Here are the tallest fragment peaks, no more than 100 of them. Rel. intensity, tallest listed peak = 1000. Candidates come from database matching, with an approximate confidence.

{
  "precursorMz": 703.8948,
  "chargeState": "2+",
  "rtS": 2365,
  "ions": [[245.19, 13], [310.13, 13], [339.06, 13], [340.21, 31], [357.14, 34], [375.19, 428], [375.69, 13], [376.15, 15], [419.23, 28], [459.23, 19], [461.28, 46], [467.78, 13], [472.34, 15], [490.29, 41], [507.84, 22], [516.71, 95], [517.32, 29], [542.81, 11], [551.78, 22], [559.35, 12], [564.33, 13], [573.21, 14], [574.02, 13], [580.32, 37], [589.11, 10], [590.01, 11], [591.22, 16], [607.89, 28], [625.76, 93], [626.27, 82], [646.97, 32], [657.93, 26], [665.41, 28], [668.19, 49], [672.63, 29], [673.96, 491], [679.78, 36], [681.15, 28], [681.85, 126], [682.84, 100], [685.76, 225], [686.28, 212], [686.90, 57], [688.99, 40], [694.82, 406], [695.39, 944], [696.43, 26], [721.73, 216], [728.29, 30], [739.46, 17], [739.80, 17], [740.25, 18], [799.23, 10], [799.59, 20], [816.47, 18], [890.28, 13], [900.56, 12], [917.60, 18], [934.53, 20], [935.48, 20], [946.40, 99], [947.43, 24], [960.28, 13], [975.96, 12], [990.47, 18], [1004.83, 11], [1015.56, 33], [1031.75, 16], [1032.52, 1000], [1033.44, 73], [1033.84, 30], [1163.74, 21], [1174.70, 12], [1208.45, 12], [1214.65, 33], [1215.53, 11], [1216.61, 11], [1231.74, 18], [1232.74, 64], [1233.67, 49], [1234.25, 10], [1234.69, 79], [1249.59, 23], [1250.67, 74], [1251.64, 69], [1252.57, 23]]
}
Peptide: [+304.2071]-RFAHTDLSR (99%)
Modifications: a TMTpro tag on the N-terminus
Formula: C55[13C]7H100N18[15N]2O17
Calculated monoisotopic mass: 1405.7751 Da
Precursor mass error: -0.0 ppm
Backbone bonds with an ion: 5 of 8
Species: Streptomyces formicae
Peak assignments: 1032.52 b_6, 375.19 y_3, 694.82 precursor-H2O²⁺, 946.40 y_8, 516.71 b_6²⁺, 1033.44 b_6 iso1, 1232.74 b_8, 1233.67 b_8 iso1, 461.28 b_1, 490.29 y_4, 580.32 a_2, 357.14 y_3-H2O, 1015.56 b_6-NH3, 1214.65 b_8-H2O, 728.29 y_6, 947.43 y_8 iso1

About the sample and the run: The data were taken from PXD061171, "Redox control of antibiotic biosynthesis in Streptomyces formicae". Sample origin: Streptomyces formicae. Sample details: material: whole-cell biomass; medium: SFM agar; time: 5 days growth. The proteins had been digested by trypsin. MS/MS on Orbitrap Eclipse, fragmentation by CID. Expect fragment mass errors of up to 0.5 m/z.